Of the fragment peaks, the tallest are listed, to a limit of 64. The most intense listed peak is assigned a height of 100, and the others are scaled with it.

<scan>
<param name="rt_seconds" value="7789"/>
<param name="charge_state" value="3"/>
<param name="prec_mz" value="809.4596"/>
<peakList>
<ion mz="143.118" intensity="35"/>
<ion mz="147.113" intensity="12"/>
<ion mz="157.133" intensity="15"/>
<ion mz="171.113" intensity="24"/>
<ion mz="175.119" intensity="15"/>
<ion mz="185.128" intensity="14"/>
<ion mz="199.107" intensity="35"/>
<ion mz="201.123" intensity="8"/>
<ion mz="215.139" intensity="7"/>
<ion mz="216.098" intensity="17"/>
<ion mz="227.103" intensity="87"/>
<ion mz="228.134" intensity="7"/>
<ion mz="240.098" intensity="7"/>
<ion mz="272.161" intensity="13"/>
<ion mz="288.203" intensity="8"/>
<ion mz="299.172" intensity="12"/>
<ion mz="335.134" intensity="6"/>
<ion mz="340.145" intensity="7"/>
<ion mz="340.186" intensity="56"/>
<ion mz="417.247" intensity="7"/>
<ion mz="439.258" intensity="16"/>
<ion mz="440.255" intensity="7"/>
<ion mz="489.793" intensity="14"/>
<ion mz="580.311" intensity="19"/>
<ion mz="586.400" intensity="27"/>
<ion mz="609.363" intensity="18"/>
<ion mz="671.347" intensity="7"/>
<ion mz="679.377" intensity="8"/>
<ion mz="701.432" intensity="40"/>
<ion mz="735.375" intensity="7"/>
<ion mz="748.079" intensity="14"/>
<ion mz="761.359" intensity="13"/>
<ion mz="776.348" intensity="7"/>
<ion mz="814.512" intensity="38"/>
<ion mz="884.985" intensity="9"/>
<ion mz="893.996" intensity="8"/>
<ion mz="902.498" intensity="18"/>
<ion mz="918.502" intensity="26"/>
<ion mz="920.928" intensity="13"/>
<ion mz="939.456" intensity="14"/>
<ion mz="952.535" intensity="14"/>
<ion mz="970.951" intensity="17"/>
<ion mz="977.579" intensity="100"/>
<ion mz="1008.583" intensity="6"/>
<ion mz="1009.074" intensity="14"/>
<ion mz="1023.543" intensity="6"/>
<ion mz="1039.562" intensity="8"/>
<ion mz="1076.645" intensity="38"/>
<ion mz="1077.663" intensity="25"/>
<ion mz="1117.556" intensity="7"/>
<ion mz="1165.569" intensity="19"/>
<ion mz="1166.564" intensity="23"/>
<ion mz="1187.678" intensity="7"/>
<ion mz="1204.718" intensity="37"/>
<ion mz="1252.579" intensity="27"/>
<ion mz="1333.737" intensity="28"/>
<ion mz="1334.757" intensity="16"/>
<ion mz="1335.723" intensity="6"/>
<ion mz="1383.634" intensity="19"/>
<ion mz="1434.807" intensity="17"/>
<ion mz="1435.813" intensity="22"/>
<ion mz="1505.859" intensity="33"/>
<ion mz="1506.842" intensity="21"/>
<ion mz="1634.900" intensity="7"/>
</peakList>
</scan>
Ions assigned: 977.579 is y7 | 340.186 is internal-PEI | 701.432 is y5 | 1076.645 is y8 | 814.512 is y6 | 1204.718 is y9 | 1505.859 is y12 | 1333.737 is y10 | 586.400 is y4 | 1435.813 is y11 iso1 | 609.363 is internal-PEIVGL | 902.498 is y15^2+ | 1434.807 is y11 | 439.258 is internal-PEIV | 157.133 is a2 | 175.119 is y1 | 185.128 is b2 | 299.172 is internal-GLQ | 893.996 is y15-NH3^2+ | 288.203 is y2 | 1187.678 is y9-NH3 | 1008.583 is y17^2+
Sequences that fit:
- IAPEIVGLQATEQVYIDK[Carbamidomethyl]ILR - likely
Neutral mass: 2425.357 Da

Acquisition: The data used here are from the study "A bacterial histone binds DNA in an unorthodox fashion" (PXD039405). Whole cell extracts or sucrose-gradient fractions digested with LysC/trypsin (iST PreOmics kit); nano-LC C18 with DMSO/formic acid gradients; data-dependent positive mode on Q Exactive (HCD) or LTQ Orbitrap Velos (CID); MaxQuant label-free quantification. Conditions of this sample: organism: Bdellovibrio bacteriovorus; material: cells; extract: whole cell extract; method: Q Exactive, HCD, 120 min gradient. Peptides were produced with trypsin as the protease. The technique used to fragment the peptides was HCD.